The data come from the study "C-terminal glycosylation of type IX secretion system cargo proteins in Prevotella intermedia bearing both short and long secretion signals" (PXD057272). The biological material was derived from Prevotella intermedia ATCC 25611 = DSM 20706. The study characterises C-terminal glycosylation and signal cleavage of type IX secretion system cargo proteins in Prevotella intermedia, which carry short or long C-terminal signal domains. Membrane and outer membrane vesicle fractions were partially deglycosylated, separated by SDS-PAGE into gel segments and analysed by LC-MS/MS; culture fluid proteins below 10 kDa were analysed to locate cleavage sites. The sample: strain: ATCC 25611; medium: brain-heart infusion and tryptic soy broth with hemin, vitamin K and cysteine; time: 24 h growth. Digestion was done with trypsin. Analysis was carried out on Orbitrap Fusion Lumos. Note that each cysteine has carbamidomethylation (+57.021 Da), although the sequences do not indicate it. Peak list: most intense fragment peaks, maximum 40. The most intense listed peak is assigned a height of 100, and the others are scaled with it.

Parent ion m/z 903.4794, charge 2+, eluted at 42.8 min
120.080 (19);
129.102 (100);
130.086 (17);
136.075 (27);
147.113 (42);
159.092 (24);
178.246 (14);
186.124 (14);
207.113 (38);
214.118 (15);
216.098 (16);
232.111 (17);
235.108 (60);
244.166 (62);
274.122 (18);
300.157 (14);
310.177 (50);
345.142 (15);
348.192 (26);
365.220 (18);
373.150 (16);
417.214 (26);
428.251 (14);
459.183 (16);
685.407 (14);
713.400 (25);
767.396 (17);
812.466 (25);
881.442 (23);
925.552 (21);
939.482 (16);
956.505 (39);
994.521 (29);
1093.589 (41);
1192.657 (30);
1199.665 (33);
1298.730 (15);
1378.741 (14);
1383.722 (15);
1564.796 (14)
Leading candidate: SFLCVGLDTDLNKVPK
Conf.: 90%
Runners-up: nothing close
Modifications: only the fixed ones
Molecular formula: C80H132N20O25S
Calculated mass: 1804.9393 Da
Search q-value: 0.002
Protein match: Orotidine 5'-phosphate decarboxylase (pyrF, A0AAJ3VDG4)
Location: 15-30
Annotation:
120.080  F immonium
129.102  y(1)-H2O
130.086  y(1)-NH3
147.113  y(1)
207.113  a(2)
235.108  b(2)
244.166  y(2)
348.192  b(3)
1199.665  y(11)
1298.730  y(12)
Probably mixed in: KLGEWVVINTNELYK (2+, m/z 903.49): y(2) 310.177, b(4) 428.251, b(6) 713.400, y(6) 767.396, b(7) 812.466, y(7) 881.442, b(8) 925.552, y(8) 994.521, y(9) 1093.589, y(10) 1192.657, y(11) 1378.741, b(12) 1383.722, y(13) 1564.796